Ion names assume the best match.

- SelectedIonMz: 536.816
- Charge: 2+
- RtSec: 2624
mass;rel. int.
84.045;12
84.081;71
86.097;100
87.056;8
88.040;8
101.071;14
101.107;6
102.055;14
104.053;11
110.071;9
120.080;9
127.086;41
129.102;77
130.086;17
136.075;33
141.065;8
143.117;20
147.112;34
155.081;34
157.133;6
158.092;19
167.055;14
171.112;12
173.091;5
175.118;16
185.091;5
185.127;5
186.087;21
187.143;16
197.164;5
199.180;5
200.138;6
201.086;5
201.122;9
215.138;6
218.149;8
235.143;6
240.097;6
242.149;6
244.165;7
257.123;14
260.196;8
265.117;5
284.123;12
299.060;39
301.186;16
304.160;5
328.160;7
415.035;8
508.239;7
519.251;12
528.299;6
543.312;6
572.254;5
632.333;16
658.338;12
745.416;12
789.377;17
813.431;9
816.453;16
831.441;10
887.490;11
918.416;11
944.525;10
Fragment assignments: 147.112 y1 +K, 260.196 y2 +L, 831.441 y7, 944.525 y8 +L, 813.431 b7, 129.102 y1-H2O, 130.086 y1-NH3, 101.107 a1, 528.299 prec-NH3 2+, 84.045 Imm-E-H2O, 84.081 Imm-K-NH3, 86.097 Imm-L/I, 102.055 Imm-E
Plausible peptides:
1. KLEEEALLK 0.99
PTMs: none; Explained intensity: 38%; Bond coverage: 4 of 8; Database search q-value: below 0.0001; Protein: Spliceosome associated factor 1, recruiter of U4/U6.U5 tri-snRNP (sart1, A0A671YAQ5); Protein's organism: Sparus aurata
Probably mixed in: NAAALLSQER (2+, m/z 536.79): 175.118 y1, 186.087 b2, 257.123 b3, 304.160 y2, 328.160 b4, 519.251 y4, 632.333 y5, 745.416 y6, 816.453 y7, 887.490 y8

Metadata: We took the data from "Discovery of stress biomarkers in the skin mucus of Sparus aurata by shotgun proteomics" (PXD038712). The sample material stems from Sparus aurata. Sample details: material: skin mucus; treatment: hypoxia. Digestion enzyme: trypsin. Acquisition was done on Q Exactive.